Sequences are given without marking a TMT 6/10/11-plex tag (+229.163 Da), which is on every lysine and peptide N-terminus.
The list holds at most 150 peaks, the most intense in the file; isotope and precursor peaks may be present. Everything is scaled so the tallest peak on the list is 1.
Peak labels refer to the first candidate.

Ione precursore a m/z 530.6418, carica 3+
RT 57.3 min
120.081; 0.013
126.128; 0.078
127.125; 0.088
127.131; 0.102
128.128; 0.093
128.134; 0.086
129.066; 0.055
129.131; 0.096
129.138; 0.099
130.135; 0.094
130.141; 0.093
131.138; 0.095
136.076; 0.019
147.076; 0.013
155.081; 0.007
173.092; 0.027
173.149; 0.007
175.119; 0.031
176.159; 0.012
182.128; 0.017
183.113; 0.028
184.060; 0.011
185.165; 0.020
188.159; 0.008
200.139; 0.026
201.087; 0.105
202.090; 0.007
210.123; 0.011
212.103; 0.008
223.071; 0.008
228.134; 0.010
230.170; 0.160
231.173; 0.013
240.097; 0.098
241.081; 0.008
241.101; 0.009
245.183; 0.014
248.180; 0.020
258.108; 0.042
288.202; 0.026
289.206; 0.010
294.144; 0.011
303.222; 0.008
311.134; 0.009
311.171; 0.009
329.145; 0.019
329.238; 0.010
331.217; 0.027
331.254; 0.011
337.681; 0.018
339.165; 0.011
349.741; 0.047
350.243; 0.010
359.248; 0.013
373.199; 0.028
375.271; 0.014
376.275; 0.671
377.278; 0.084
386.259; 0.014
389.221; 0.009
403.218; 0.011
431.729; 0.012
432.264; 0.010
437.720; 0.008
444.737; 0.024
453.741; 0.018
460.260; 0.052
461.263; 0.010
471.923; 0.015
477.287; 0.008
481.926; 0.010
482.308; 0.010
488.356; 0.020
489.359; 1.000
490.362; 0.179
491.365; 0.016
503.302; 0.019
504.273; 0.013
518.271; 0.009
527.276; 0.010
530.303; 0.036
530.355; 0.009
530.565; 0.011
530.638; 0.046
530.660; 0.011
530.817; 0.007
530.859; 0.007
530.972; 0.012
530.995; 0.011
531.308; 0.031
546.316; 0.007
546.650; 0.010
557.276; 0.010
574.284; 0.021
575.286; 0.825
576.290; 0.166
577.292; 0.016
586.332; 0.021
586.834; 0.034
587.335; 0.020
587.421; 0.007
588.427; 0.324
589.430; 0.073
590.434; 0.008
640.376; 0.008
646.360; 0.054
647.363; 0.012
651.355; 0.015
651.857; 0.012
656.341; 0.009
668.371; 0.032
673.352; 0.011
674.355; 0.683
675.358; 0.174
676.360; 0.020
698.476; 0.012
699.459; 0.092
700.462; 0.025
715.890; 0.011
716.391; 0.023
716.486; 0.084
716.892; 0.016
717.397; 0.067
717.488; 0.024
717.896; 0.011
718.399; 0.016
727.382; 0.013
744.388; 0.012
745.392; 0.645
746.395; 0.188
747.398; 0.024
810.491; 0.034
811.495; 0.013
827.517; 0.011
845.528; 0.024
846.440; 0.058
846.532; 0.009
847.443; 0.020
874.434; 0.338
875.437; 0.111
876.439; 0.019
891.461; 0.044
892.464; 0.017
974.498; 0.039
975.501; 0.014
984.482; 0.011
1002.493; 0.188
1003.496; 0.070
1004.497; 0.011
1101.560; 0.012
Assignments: 376.275 is y1; 489.359 is y2; 245.183 is y2++; 588.427 is y3; 716.486 is y4; 845.528 is y5; 331.217 is b1; 460.260 is b2; 575.286 is b3; 674.355 is b4; 745.392 is b5; 874.434 is b6; 1002.493 is b7; 1101.560 is b8; 359.248 is y1-NH3; 698.476 is y4-H2O; 699.459 is y4-NH3; 827.517 is y5-H2O; 557.276 is b3-H2O; 656.341 is b4-H2O; 727.382 is b5-H2O; 984.482 is b7-H2O; 303.222 is a1; 432.264 is a2; 646.360 is a4; 717.397 is a5; 846.440 is a6; 974.498 is a7; 173.092 is int(AE-CO); 200.139 is int(QV-CO); 201.087 is int(AE); 228.134 is int(QV); 240.097 is int(EQ-H2O); 258.108 is int(EQ); 311.134 is int(AEQ-H2O); 329.145 is int(AEQ); 230.170 is cleaved tag; 126.128 is reporter; 127.125 is reporter; 127.131 is reporter; 128.128 is reporter; 128.134 is reporter; 129.131 is reporter; 129.138 is reporter; 130.135 is reporter; 130.141 is reporter; 131.138 is reporter; 202.090 is int(AE) 13C; 231.173 is cleaved tag 13C; 241.101 is int(EQ-H2O) 13C; 377.278 is y1 13C; 461.263 is b2 13C; 490.362 is y2 13C; 491.365 is y2 13C2; 576.290 is b3 13C; 577.292 is b3 13C2; 589.430 is y3 13C; 590.434 is y3 13C2; 647.363 is a4 13C; 675.358 is b4 13C; 676.360 is b4 13C2; 700.462 is y4-NH3 13C; 717.488 is y4 13C; 718.399 is a5 13C; 746.395 is b5 13C; 747.398 is b5 13C2; 846.532 is y5 13C; 847.443 is a6 13C; 875.437 is b6 13C; 876.439 is b6 13C2; 975.501 is a7 13C; 1003.496 is b7 13C; 1004.497 is b7 13C2
Candidates, best first: {"TEDVAEQVIK": "high"}
Modifications: only the fixed ones; Monoisotopic mass: 1588.9078 Da; Mass error: -2.6 ppm; From protein: Surfeit locus protein 4 homolog (Surf4, O18405); Precursor neutral mass: 1588.904 Da; Residues whose order the peaks leave open: none

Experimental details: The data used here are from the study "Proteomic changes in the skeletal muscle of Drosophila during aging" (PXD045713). Organism(s): Drosophila melanogaster. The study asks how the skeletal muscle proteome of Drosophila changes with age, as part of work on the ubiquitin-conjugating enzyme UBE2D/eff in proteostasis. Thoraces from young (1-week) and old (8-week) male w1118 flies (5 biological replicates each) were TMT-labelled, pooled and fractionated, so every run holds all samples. Experimental condition: run type: fraction series; strain: w1118; material: thorax (skeletal muscle), male; mixed conditions: age 1 week and 8 weeks; fraction: 2. Proteins were digested with trypsin. Run on Orbitrap Fusion, fragmented with HCD.